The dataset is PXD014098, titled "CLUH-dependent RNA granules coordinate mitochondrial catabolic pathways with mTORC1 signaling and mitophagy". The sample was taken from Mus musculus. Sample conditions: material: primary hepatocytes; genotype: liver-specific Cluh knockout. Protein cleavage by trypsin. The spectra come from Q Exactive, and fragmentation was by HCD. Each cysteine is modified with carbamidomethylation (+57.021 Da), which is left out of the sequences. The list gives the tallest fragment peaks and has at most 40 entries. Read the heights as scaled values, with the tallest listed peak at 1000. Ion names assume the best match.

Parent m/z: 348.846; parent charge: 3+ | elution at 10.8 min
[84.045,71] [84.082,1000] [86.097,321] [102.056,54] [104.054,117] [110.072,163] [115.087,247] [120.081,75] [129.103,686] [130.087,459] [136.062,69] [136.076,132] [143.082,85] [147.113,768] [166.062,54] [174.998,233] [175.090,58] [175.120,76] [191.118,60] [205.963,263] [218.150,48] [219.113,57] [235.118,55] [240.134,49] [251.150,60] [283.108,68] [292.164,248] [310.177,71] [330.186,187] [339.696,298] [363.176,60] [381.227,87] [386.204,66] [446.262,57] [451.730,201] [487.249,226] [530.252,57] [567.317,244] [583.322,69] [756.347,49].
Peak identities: 147.113 (y(1) +K) | 487.249 (y(4) +NPE) | 451.730 (y(7)++ +MQR) | 143.082 (b(2) +AA) | 129.103 (y(1)-H2O) | 130.087 (y(1)-NH3) | 115.087 (a(2)) | 530.252 (int MQRN) | 84.045 (immonium E-H2O) | 84.082 (immonium K-NH3) | 102.056 (immonium E) | 104.054 (immonium M)
Leading candidate: AAMQRNPEK (confidence 99%)
Chemical formula: C42H73N15O14S
Theoretical neutral mass: 1043.5182 Da
Backbone bonds with an ion: 3 of 8
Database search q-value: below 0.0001
Protein: S-adenosyl-L-methionine-dependent tRNA 4-demethylwyosine synthase TYW1 (Tyw1, Q8BJM7)
Position in protein: 327-335
Organism: Mus musculus
Measured neutral mass: 1043.516 Da
Residues the ladder does not order: M3-R5, N6-E8